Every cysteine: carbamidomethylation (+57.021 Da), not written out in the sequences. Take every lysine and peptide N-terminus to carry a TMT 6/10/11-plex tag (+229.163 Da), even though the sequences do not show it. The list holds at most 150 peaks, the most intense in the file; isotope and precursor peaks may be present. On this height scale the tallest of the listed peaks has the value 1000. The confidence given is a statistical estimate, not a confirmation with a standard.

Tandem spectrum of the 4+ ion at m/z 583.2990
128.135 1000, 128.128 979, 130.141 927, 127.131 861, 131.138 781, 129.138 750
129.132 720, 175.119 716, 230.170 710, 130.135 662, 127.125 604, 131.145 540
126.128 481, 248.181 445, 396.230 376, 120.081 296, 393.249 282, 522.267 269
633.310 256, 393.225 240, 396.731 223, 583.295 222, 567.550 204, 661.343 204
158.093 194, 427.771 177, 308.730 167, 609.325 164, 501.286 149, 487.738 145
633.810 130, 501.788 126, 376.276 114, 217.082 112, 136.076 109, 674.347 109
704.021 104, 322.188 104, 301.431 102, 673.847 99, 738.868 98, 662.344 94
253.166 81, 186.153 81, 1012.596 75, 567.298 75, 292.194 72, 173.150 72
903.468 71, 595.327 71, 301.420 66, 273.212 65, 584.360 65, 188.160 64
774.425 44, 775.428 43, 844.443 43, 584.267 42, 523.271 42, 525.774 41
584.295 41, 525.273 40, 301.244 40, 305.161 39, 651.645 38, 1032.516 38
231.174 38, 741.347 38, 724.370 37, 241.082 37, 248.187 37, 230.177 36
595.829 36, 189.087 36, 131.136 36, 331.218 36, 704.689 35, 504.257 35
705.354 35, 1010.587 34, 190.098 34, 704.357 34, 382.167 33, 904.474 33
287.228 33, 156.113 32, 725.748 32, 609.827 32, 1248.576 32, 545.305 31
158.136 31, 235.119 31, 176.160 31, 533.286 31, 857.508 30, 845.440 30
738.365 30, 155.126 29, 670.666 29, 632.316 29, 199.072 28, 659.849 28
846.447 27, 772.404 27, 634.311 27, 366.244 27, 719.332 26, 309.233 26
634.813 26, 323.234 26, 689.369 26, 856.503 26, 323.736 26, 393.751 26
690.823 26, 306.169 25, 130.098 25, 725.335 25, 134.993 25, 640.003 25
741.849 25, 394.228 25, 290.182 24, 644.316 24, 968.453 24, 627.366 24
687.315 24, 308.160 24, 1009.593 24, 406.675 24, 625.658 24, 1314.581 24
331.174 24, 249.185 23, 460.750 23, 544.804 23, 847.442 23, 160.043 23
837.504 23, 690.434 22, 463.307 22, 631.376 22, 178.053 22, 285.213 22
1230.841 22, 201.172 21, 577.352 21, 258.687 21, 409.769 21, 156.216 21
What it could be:
1) M(+15.99)KDTDSEEEIREAFR (99%)
PTMs: oxidation on M1
Chemical formula: C92[13C]8H162N24[15N]2O35S
Theoretical neutral mass: 2329.1626 Da
Matched intensity: 71%
Backbone bonds with an ion: 10 of 14
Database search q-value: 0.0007
Marked peaks:
m/z 120.08: F immonium
m/z 126.13: reporter
m/z 127.13: reporter
m/z 127.13: reporter
m/z 128.13: reporter
m/z 128.14: reporter
m/z 129.13: reporter
m/z 129.14: reporter
m/z 130.14: reporter
m/z 130.14: reporter
m/z 131.14: reporter
m/z 131.14: reporter
m/z 131.15: reporter
m/z 158.09: y1-17
m/z 175.12: y1
m/z 230.17: cleaved tag
m/z 231.17: cleaved tag M+1
m/z 305.16: y2-17
m/z 322.19: y2
m/z 331.17: y5-17^2+
m/z 393.23: y3
m/z 394.23: y3 M+1
m/z 396.23: y6^2+
m/z 396.73: y6^2+ M+1
m/z 460.75: y7^2+
m/z 504.26: y4-18
m/z 522.27: y4
m/z 523.27: y4 M+1
m/z 525.27: y8^2+
m/z 525.77: y8^2+ M+1
m/z 533.29: b5^2+
m/z 567.30: parent-64^4+
m/z 583.30: parent^4+
m/z 632.32: b7-18^2+
m/z 633.31: y10^2+
m/z 633.81: y10^2+ M+1
m/z 634.31: y10^2+ M+2
m/z 634.81: y10^2+ M+3
m/z 661.34: y5-17
m/z 662.34: y5-17 M+1
m/z 689.37: KDTD internal
m/z 690.82: y11^2+
m/z 741.35: y12^2+
m/z 741.85: y12^2+ M+1
m/z 774.43: y6-17
m/z 775.43: y6-17 M+1
m/z 903.47: y7-17
m/z 904.47: y7-17 M+1
m/z 1032.52: y8-17
m/z 1248.58: y10-17

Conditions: Taxon: Mus musculus. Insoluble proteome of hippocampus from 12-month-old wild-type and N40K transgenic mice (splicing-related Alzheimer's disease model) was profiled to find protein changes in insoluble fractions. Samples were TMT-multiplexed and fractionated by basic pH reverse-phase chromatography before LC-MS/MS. Sample conditions: run type: fraction series; material: hippocampus; time: 12 months of age; extract: RIPA-insoluble fraction (8 M urea, 2% SDS); tmt mix: wild type and N40K transgenic; fraction: 35. Protein cleavage by trypsin. These are HCD spectra acquired on Q Exactive HF.